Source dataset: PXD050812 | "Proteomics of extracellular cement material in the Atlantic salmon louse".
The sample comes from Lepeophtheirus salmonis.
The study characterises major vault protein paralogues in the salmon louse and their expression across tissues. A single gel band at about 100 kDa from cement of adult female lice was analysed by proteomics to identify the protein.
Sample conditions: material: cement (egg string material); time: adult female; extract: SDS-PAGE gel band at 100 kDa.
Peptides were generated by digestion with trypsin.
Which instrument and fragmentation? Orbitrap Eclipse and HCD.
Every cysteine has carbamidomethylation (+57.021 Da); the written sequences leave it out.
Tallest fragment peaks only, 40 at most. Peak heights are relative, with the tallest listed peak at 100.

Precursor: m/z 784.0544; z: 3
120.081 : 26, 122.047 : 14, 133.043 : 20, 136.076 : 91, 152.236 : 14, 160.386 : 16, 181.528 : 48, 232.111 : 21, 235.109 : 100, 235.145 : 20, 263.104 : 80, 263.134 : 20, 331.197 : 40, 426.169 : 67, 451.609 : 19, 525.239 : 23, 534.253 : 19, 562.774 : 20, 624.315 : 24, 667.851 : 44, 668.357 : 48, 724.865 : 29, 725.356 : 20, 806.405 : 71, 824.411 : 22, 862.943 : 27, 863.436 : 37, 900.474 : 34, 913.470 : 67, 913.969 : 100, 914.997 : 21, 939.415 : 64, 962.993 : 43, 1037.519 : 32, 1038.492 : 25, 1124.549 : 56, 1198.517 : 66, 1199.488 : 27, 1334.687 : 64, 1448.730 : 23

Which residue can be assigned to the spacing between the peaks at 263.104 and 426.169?
The gap comes to 163.065. The residue that fits is tyrosine (Y), residue mass 163.063.

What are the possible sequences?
{"DFYVTIYNPLSHYINYTAR": "very strong"}

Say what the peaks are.
imm. F (120.08); imm. Y (136.08); a_2 (235.11); b_2 (263.10); b_3 (426.17); b_4 (525.24); y_9²⁺ (562.77); y_5 (624.32); y_11²⁺ (667.85); y_11²⁺ iso1 (668.36); y_12²⁺ (724.87); y_13²⁺ (806.41); y_14²⁺ (862.94); y_7 (900.47); y_15²⁺ (913.47); y_15²⁺ iso1 (913.97); y_16²⁺ (962.99); y_8 (1037.52); y_9 (1124.55); y_11 (1334.69); y_12 (1448.73)

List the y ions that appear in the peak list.
y5, y7, y8, y9, y11, y12, y13, y14, y15 and y16.

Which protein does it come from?
Alpha-mannosidase (A0A0K2U4U2), residues 468 to 486 (other genes whose proteins hold it: 1).

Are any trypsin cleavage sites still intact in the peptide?
There are none.